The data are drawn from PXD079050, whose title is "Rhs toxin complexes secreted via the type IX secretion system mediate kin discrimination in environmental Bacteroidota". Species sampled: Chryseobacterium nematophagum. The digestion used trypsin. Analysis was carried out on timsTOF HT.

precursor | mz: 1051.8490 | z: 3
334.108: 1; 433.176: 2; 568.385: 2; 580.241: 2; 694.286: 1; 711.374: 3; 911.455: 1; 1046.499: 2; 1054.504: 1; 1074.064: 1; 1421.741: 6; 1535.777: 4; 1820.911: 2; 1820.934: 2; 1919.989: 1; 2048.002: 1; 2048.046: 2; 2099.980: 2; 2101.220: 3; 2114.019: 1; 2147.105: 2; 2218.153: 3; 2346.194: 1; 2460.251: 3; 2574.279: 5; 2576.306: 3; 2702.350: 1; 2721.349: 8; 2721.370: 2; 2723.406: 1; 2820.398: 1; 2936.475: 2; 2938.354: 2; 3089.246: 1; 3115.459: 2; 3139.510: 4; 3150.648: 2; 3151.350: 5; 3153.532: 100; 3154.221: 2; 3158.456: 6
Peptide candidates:
1) SMDVFNNQAVQVGDINPNGLNDNEPPKVK, probability 99%
PTMs: none
Elemental formula: C134H213N39O47S
Share of listed intensity explained: 77%
Bond coverage: 14 of 28
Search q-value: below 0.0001
Residues whose order the peaks leave open: S1-D3, G13-I15, P17-L20, N21-E24, P25-K29
Annotation: {"b3": 334.11, "b4": 433.18, "y5": 568.39, "b5": 580.24, "b6": 694.29, "y13²⁺": 711.37, "y20²⁺": 1074.06, "y13": 1421.74, "y14": 1535.78, "y17": 1820.91, "y18": 1919.99, "y19": 2048.05, "b20": 2114.02, "y20": 2147.11, "y21": 2218.15, "y22": 2346.19, "y23": 2460.25, "y24": 2574.28, "y25": 2721.35, "y26": 2820.40, "precursor": 3153.53}